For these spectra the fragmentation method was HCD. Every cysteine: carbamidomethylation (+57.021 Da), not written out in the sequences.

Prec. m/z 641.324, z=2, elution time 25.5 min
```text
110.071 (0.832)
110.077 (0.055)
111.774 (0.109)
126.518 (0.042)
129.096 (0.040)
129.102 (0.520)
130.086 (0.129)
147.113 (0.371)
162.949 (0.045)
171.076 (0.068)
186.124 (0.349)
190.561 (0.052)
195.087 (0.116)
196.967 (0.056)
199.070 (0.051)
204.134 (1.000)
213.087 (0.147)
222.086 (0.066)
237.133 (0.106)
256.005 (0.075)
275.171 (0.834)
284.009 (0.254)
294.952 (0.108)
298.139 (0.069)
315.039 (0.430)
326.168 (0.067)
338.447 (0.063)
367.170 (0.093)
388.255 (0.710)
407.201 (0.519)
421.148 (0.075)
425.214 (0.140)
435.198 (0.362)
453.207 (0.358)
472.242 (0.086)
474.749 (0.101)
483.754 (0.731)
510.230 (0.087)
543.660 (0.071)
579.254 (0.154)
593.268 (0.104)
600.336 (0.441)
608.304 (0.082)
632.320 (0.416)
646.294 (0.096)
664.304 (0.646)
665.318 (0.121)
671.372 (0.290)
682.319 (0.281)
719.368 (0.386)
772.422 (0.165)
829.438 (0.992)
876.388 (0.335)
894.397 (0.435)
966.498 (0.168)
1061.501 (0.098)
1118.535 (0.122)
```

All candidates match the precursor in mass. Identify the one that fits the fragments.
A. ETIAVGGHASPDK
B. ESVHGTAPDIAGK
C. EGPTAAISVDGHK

B - ESVHGTAPDIAGK.

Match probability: 99%
Fragment matches:
110.071 → imm H
129.102 → y1-18
130.086 → y1-17
147.113 → y1
186.124 → y2-18
195.087 → HG internal
199.070 → b2-18
204.134 → y2
213.087 → PD internal
237.133 → VH internal
275.171 → y3
298.139 → b3-18
367.170 → HGTA internal
388.255 → y4
425.214 → a4
435.198 → b4-18
453.207 → b4
474.749 → y10-18^2+
483.754 → y10^2+
510.230 → b5
593.268 → b6-18
600.336 → y6
632.320 → p-18^2+
664.304 → b7-18
671.372 → y7
682.319 → b7
772.422 → y8
829.438 → y9
876.388 → b9-18
894.397 → b9
966.498 → y10